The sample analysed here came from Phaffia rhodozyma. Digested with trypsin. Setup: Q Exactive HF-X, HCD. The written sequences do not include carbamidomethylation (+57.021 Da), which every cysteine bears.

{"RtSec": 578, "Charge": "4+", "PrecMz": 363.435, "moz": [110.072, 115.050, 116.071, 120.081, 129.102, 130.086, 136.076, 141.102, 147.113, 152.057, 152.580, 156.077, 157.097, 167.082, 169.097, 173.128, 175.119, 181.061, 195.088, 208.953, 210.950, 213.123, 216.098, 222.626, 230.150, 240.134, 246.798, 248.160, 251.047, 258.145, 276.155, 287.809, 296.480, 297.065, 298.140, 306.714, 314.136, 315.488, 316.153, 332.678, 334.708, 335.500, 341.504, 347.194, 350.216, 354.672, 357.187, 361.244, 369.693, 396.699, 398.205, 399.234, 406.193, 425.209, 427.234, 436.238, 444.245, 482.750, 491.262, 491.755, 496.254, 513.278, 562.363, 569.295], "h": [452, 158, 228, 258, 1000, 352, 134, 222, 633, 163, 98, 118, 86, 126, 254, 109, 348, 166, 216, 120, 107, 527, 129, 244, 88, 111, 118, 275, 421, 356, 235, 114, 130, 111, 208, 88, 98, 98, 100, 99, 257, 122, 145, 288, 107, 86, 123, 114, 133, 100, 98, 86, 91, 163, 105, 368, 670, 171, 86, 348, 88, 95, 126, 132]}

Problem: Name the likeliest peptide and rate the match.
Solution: HGHGK(gg)FQTPAEK [0.99]

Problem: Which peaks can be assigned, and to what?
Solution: 147.113 y1; 276.155 y2; 347.194 y3; 444.245 y4; 222.626 y4²⁺; 195.088 b2; 316.153 b5²⁺; 129.102 y1-H2O; 130.086 y1-NH3; 258.145 y2-H2O; 314.136 b3-H2O; 298.140 internal PAE; 398.205 internal QTPA; 110.072 imm. H; 120.081 imm. F